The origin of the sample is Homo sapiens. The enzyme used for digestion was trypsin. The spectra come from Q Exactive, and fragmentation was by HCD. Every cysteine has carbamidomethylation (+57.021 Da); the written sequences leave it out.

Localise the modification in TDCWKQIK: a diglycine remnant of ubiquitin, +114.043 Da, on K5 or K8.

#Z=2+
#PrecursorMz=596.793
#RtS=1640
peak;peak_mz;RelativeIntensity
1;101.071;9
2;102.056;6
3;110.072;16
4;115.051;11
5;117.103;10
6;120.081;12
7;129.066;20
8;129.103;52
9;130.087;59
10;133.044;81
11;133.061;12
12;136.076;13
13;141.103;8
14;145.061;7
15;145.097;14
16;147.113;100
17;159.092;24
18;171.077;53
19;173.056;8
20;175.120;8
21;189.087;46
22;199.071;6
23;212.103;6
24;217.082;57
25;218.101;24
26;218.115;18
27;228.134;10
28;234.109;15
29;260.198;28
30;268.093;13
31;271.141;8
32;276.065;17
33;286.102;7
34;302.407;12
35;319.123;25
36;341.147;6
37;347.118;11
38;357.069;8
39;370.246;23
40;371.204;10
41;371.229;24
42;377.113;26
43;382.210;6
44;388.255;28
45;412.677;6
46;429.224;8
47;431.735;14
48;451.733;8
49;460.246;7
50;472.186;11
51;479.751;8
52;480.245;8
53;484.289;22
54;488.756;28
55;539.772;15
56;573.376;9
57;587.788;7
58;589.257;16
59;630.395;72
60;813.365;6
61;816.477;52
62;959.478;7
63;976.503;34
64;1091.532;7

It is on K5, making the peptide TDCWK(gg)QIK. y1 at 147.113, y2 at 260.198 and y3 at 388.255 will fit K5 but will not fit K8.

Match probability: 99%
Fragment ions: 147.113 y1, 133.044 Imm-C(cam), 630.395 y4, 130.087 y1-NH3, 217.082 b2, 816.477 y5, 129.103 y1-H2O, 189.087 a2, 976.503 y6, 388.255 y3, 488.756 y6 2+, 260.198 y2, 377.113 b3, 319.123 int(CW-CO), 371.229 y3-NH3, 159.092 Imm-W, 370.246 y3-H2O, 484.289 int(K(gg)QI), 276.065 int(DC), 589.257 int(CWK(gg)), 347.118 int(CW), 371.204 int(K(gg)Q), 101.071 Imm-Q, 480.245 y6-NH3 2+, 429.224 int(WK(gg)), 587.788 prec-H2O 2+, 959.478 y6-NH3, 1091.532 y7, 199.071 b2-H2O